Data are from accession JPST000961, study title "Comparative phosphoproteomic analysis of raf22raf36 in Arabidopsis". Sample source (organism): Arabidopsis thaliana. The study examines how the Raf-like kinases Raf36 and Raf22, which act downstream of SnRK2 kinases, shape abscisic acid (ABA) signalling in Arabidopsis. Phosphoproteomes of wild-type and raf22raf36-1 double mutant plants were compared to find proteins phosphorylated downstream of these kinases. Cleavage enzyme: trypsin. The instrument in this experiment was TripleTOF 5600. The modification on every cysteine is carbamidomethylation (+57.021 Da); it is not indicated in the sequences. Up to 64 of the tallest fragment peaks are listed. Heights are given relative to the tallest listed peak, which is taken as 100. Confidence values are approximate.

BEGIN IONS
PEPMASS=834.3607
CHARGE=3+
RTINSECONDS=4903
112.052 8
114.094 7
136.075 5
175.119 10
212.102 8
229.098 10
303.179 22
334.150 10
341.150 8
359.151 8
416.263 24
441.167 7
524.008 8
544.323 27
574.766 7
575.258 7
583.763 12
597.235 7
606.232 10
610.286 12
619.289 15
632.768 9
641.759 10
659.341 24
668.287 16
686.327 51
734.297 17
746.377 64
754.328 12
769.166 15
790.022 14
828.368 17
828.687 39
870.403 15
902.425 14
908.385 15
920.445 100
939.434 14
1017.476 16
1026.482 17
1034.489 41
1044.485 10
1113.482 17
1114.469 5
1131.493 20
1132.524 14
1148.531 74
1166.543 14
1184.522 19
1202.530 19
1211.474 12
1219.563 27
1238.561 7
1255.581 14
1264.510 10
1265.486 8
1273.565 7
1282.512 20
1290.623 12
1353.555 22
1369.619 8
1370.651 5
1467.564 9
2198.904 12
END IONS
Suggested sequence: AGTENGRPSS[Phospho]SSAANNSSSDQIQR (0.65); AGTENGRPSSS[Phospho]SAANNSSSDQIQR (0.15); AGTENGRPSSSS[Phospho]AANNSSSDQIQR (0.10); AGTENGRPS[Phospho]SSSAANNSSSDQIQR (0.05)
Marked peaks for the first candidate: 175.119: y1, 303.179: y2, 416.263: y3, 544.323: y4, 659.341: y5, 746.377: y6, 920.445: y8, 1034.489: y9, 1148.531: y10, 574.766: y10 2+, 1219.563: y11, 610.286: y11 2+, 1290.623: y12, 908.385: y17 2+, 359.151: b4, 686.327: b7, 870.403: b9, 1211.474: b12, 606.232: b12 2+, 1282.512: b13, 641.759: b13 2+, 1353.555: b14, 1467.564: b15, 734.297: b15 2+, 2198.904: b22, 902.425: y8-H2O, 1017.476: y9-NH3, 1131.493: y10-NH3, 1202.530: y11-NH3, 1273.565: y12-NH3, 1166.543: y23-H3PO4 2+, 212.102: b3-H2O, 341.150: b4-H2O, 939.434: b10-H3PO4, 1113.482: b12-H3PO4, 597.235: b12-H2O 2+, 1184.522: b13-H3PO4, 1264.510: b13-H2O, 1265.486: b13-NH3, 1255.581: b14-H3PO4, 1369.619: b15-H3PO4, 828.368: prec-H2O 3+, 828.687: prec-NH3 3+